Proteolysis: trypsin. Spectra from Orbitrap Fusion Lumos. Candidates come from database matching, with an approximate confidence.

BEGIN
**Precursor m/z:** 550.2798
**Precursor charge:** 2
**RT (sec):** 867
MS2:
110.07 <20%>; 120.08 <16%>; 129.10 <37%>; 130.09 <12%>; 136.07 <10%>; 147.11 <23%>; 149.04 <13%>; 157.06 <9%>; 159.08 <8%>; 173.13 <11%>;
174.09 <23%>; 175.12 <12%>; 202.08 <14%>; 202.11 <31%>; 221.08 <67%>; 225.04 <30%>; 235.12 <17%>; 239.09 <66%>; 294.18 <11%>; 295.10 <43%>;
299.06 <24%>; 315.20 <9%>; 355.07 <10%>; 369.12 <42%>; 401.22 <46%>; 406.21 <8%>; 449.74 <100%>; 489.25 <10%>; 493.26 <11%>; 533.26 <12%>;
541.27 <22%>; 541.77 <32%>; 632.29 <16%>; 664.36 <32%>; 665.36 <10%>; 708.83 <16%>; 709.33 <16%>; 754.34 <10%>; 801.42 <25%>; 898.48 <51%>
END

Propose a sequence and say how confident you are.
NSPHLEQFK (0.99)

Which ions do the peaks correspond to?
110.07 H immonium
120.08 F immonium
129.10 y1-H2O
130.09 y1-NH3
147.11 y1
174.09 a2
202.08 b2
235.12 internal-PH
294.18 y2
401.22 y6(2+)
449.74 y7(2+)
493.26 y8(2+)
541.27 precursor-H2O(2+)
541.77 precursor-NH3(2+)
664.36 y5
801.42 y6
898.48 y7

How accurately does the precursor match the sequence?
The calculated value is m/z 550.2802, and the resulting error is -0.7 ppm.

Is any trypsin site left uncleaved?
It has none.